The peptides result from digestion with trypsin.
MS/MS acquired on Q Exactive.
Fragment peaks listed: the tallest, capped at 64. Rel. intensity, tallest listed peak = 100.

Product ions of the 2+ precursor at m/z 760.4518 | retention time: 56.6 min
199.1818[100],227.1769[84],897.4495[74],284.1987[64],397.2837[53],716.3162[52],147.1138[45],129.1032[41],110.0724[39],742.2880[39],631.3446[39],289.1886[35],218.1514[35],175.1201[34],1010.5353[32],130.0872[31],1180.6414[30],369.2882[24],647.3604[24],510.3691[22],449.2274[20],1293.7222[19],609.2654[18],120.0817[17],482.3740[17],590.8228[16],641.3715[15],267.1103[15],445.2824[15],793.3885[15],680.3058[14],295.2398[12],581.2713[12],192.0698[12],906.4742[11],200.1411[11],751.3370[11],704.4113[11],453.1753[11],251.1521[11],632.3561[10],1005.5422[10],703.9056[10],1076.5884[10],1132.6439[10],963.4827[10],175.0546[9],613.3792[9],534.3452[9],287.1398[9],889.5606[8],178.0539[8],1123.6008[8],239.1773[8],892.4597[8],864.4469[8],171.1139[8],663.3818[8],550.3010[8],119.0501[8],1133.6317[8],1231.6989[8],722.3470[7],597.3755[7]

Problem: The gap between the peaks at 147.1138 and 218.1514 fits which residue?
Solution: The gap is 71.0376, which matches alanine (A), residue mass 71.0371.

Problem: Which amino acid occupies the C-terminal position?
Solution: Lysine, K.

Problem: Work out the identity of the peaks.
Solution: y1 +K = 147.11, y2 +A = 218.15, y3 +A = 289.19, y5 +GV = 445.28, y7 +GE = 631.34, y9 +HE = 897.45, y9++ = 449.23, y10 +I = 1010.54, y12 +GL = 1180.64, y12++ = 590.82, y13 +L = 1293.72, y13++ = 647.36, y14++ +L = 703.91, b2 +IL = 227.18, b4 +LG = 397.28, b5 +L = 510.37, b8 +IHE = 889.56, b11 +GEG = 1132.64, y1-H2O = 129.10, y1-NH3 = 130.09, y2-H2O = 200.14, a2 = 199.18, a4 = 369.29, a5 = 482.37, int. LG = 171.11, int. IH = 251.15, int. HE = 267.11, int. LLG = 284.20, int. HEGE = 453.18, imm(H) = 110.07, y14++ isotope = 704.41

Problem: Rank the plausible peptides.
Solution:
#1 ILLGLIHEGEGVAAK | 99%